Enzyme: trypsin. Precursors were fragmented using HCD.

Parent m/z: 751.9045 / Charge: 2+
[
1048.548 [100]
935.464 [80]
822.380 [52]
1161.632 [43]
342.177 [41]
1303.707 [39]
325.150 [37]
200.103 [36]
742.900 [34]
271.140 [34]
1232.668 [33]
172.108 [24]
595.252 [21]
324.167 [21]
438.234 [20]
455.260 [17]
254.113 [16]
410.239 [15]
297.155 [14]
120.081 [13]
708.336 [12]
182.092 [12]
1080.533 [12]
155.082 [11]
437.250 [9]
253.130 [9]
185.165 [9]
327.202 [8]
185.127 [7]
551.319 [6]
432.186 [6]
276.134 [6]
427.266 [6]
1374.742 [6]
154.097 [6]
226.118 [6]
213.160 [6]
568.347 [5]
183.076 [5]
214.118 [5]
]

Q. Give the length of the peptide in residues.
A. It contains 13 residues.

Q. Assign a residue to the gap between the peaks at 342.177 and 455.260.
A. Between the peaks lies a gap of 113.083, matching leucine or isoleucine (L/I), for which the residue mass is 113.084.

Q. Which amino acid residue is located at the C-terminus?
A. Arginine [R].

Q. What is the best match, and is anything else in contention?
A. QAAAIILNIYC[Carbamidomethyl]SR[Label:13C(6)15N(4)] (prob. 0.99)

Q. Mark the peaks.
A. 185.127: y1, 432.186: y3, 595.252: y4, 708.336: y5, 822.380: y6, 935.464: y7, 1048.548: y8, 1161.632: y9, 1232.668: y10, 1303.707: y11, 1374.742: y12, 200.103: b2, 271.140: b3, 342.177: b4, 455.260: b5, 568.347: b6, 182.092: b2-18, 183.076: b2-17, 253.130: b3-18, 254.113: b3-17, 324.167: b4-18, 325.150: b4-17, 437.250: b5-18, 438.234: b5-17, 551.319: b6-17, 172.108: a2, 427.266: a5, 742.900: prec-18^2, 214.118: int. AAA, 327.202: int. AAAI